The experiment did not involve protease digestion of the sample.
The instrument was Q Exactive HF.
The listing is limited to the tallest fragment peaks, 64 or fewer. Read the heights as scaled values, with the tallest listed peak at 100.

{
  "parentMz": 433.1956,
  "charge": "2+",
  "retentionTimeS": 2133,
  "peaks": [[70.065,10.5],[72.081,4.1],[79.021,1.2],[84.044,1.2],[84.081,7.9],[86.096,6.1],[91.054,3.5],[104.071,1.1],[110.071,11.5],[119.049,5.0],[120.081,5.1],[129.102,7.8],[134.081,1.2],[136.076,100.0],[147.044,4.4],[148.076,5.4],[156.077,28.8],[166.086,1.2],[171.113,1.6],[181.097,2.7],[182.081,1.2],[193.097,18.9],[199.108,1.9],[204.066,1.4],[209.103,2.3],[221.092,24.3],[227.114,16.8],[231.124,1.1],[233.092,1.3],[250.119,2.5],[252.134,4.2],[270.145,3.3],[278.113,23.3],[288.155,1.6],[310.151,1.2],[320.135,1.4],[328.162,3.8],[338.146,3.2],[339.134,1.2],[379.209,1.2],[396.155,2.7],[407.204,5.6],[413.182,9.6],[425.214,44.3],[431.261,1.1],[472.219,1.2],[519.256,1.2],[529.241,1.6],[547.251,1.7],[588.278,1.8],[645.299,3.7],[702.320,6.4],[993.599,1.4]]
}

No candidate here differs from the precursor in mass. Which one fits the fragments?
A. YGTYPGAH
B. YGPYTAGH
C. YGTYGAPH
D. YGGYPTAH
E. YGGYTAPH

Option D. Matches (b and y ions) = 5 for A, 5 for B, 4 for C, 9 for D and 7 for E.

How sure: very high
Peak annotations: y1 at 156.077; y2 at 227.114; y3 at 328.162; y4 at 425.214; y5 at 588.278; y6 at 645.299; y7 at 702.320; b2 at 221.092; b3 at 278.113; y2-H2O at 209.103; y3-H2O at 310.151; y4-H2O at 407.204; a2 at 193.097; a3 at 250.119; internal-PT-CO at 171.113; internal-PT-H2O at 181.097; internal-PT at 199.108; internal-PTA-H2O at 252.134; internal-PTA at 270.145; immonium P at 70.065; immonium H at 110.071; immonium Y at 136.076